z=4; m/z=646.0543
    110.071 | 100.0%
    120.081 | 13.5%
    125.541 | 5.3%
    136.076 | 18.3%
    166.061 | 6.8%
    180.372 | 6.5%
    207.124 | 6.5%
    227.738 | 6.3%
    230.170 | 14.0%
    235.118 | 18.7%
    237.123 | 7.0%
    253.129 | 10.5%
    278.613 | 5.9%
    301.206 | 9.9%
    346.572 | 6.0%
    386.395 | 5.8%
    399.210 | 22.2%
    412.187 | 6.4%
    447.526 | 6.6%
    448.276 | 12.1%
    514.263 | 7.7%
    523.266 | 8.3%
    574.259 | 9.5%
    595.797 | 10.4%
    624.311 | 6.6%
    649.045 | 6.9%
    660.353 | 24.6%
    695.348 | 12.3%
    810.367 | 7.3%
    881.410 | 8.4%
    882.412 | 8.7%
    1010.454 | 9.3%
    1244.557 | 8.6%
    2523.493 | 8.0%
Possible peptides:
1) [TMT6plex]-AFPDHFTYEPHEADATQGYR (0.99)
Chemical formula: C114[13C]4H162N29[15N]O36; Calculated mass: 2580.1873 Da; Mass error: +0.3 ppm; Explained intensity: 81%; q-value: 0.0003; Protein match: Glycogen [starch] synthase, muscle (GYS1, P13834); Organism: Oryctolagus cuniculus
Annotated peaks:
* 110.071 = imm(H)
* 120.081 = imm(F)
* 136.076 = imm(Y)
* 207.124 = internal PH-CO
* 230.170 = intact tag
* 235.118 = internal PH
* 301.206 = b1
* 399.210 = b5^2
* 412.187 = internal FTY
* 448.276 = b2
* 514.263 = b7-H2O^2
* 523.266 = y4
* 574.259 = y10^2
* 595.797 = b8-H2O^2
* 624.311 = y5
* 660.353 = b4
* 695.348 = y6
* 810.367 = y7
* 881.410 = y8
* 882.412 = y8 isotope
* 1010.454 = y9
* 1244.557 = y11

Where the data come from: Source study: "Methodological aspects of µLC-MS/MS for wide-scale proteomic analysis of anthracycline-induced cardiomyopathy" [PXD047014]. The sample material stems from Oryctolagus cuniculus. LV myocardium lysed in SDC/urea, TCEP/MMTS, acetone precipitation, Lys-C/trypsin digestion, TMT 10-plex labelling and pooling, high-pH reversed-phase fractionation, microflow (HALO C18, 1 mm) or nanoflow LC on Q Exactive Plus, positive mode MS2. Sample conditions: strain: New Zealand White; material: left ventricular myocardium; tmt channels: daunorubicin-treated and saline control, 3 animals each. Protease: trypsin. Peptide fragmentation: HCD.